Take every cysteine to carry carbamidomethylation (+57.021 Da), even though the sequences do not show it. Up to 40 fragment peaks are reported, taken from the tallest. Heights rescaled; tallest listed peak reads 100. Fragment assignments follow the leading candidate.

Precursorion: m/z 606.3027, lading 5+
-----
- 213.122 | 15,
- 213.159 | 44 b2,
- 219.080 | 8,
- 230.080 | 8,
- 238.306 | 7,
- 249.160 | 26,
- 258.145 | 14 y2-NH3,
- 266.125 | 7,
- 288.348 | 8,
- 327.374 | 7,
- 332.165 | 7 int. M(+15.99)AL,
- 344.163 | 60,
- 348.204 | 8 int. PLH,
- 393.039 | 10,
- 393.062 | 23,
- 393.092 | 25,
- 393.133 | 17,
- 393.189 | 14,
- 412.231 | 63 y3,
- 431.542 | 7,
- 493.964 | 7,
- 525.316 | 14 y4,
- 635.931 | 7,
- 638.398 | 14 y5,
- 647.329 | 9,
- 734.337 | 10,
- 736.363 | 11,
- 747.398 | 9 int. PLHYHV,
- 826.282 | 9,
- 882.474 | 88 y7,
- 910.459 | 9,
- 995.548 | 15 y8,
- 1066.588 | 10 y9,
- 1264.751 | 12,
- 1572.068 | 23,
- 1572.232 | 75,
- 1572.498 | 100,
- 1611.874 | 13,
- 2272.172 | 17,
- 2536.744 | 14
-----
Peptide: VLYPLHYHVWNNDYM(+15.99)ALDELLHQK (0.90)
Modifications: oxidation on M15; Calculated mass: 3026.4749 Da; Precursor error: +0.7 ppm; Intensity explained: 34%; Backbone bonds with an ion: 7 of 23; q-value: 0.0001; Protein match: ANK_REP_REGION domain-containing protein (A0A3Q0KJ74); Protein positions: 8-31

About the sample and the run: The sample was sourced from Schistosoma mansoni. Sample details: material: esophageal fragment; time: adult, 45 days after mouse infection. The sample was digested using trypsin.